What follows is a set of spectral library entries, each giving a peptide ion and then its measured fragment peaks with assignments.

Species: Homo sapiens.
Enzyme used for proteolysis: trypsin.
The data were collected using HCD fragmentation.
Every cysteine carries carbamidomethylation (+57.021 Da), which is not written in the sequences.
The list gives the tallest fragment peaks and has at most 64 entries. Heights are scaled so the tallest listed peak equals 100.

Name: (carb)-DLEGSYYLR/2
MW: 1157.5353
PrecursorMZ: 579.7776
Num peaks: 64
102.055 6 imm(E)
110.072 10
113.071 4
120.081 22
129.102 9
130.086 6
131.045 5 a1
131.082 4
136.076 17 imm(Y)
141.066 5
143.118 4
147.113 13
158.093 4 y1-NH3
159.040 7 b1
159.076 6
173.128 4
175.119 21 y1
177.103 5
183.112 5
201.124 28
211.144 3
215.139 7 internal LE-CO
226.119 7
229.118 6
235.108 3
242.150 8
243.134 6 internal LE
244.129 3 a2
249.124 3
249.160 3
256.093 8 internal EGS-H2O
260.197 8
271.177 5 y2-NH3
272.124 17 b2
274.103 4 internal EGS
288.204 10 y2
290.114 4 internal GSY-H2O
308.124 3 internal GSY
313.188 6
357.139 6
373.282 7
375.152 7
398.276 5
401.167 5 b3
426.270 10
428.215 3
434.241 4 y3-NH3
443.194 3
444.320 4
451.267 12 y3
535.332 4
556.281 3
597.297 3
614.329 14 y4
614.425 10
685.462 29
701.364 12 y5
740.374 10 y6-H2O
758.384 100 y6
784.533 7
869.415 15 y7-H2O
887.426 46 y7
1000.513 5 y8
1131.965 3
Confidence: almost certain

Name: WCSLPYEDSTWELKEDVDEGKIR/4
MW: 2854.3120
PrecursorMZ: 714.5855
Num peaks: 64
102.055 12 imm(E)
120.081 8
129.102 23
130.065 14
132.081 12
136.076 29 imm(Y)
159.092 100 imm(W)
170.060 15
173.128 29 internal SL-CO
175.119 8 y1
187.086 6
201.123 8 internal SL
204.113 12
233.128 30 internal PY-CO
247.090 8
248.070 7 internal CS
261.123 19 internal PY
292.680 7 y5-H2O++
302.095 9 internal DEG
308.103 6
319.122 18 a2
326.111 6
330.090 9
343.141 24 internal CSL-H2O
347.117 32 b2
361.152 9 internal CSL
390.167 14 internal PYE
408.732 7 y7++
416.139 14 b3-H2O
434.149 19 b3
473.319 17 y4
505.192 19 internal PYED
519.238 6 a4
529.223 15 b4-H2O
530.210 12
539.613 6 y13+++
547.233 11 b4
594.814 12 y10++
602.365 19 y5
651.356 17 y11++
706.876 9 y12-H2O++
710.575 6
710.828 6
717.386 23 y6
764.366 13
770.370 92 y19+++
807.349 6 b6
808.063 7 y20+++
808.402 12 y20+++ 13C
808.916 22 y13++
809.418 24 y13++ 13C
816.456 11 y7
859.441 10 y14++
859.942 15 y14++ 13C
902.956 17 y15++
931.487 12 y8
960.470 28 y16++
1015.987 8 y17-H2O++
1024.994 38 y17++
1060.528 25 y9
1106.522 25 y18++
1155.050 39 y19++
1188.620 12 y10
1301.720 7
Confidence: almost certain

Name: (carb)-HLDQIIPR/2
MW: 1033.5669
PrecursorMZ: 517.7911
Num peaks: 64
129.102 8
130.086 4
138.066 2
140.082 2
147.113 6
153.077 34 a1
158.092 4 y1-NH3
160.079 4
164.046 3
175.119 19 y1
178.134 4
181.072 37 b1
212.139 2
214.155 3 internal QI-CO
223.155 38
234.144 2
242.149 4 internal QI
244.093 8 internal DQ
249.135 33
251.150 31
254.161 2 y2-H2O
255.145 32 y2-NH3
272.172 50 y2
277.129 5
294.156 9 b2
314.183 2
320.172 4
348.167 9
355.161 3
357.177 18 internal LDQ
366.178 7
368.229 5 y3-NH3
385.256 27 y3
392.157 50
395.240 3
409.183 8 b3
442.267 2
468.246 2
470.261 8 internal LDQI
487.282 3
492.219 5
494.236 6
496.288 38
498.340 28 y4
500.764 4
508.323 3
509.277 6 precursor-NH3++
520.215 26 b4-NH3
537.241 3 b4
579.324 2
588.278 4
605.305 6
607.320 5
608.388 6
609.371 17 y5-NH3
626.398 72 y5
633.300 8 b5-NH3
639.326 3
650.325 2 b5
724.399 5 y6-NH3
741.426 100 y6
786.393 3
854.510 81 y7
864.490 4
Confidence: almost certain

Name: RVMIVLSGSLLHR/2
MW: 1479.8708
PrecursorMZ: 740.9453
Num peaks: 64
110.072 14 imm(H)
120.081 4
129.103 28
136.076 58
145.098 4
157.109 11 y1-H2O
175.120 46 y1
185.093 9
211.157 7
213.088 43
233.129 9
251.103 7
252.147 5
253.119 18
261.125 5
272.173 6
276.171 8
279.099 5
295.152 6 y2-NH3
299.063 8
312.183 4 y2
348.156 7
359.029 4
376.152 60
389.257 4
428.263 6
460.661 6
465.200 23
475.219 5
483.275 4 b4-NH3
541.349 6
616.233 9
633.327 7
653.891 5 b12++
654.434 5
662.896 4 y12++
710.930 16
723.926 6
731.941 19 precursor-H2O++
732.434 100 precursor-NH3++
769.436 8 y7
782.485 6
882.519 8 y8
883.535 4
943.550 4 b9
945.559 8
981.587 6 y9
1009.958 12
1019.382 4
1056.630 8 b10
1094.667 5 y10
1108.618 5
1141.720 7 a11
1169.710 15 b11
1197.537 4
1198.027 6
1223.664 8
1225.706 8 y11
1278.784 5 a12
1306.772 26 b12
1324.783 11 y12
1352.692 6
1353.698 6
1421.855 5
Confidence: almost certain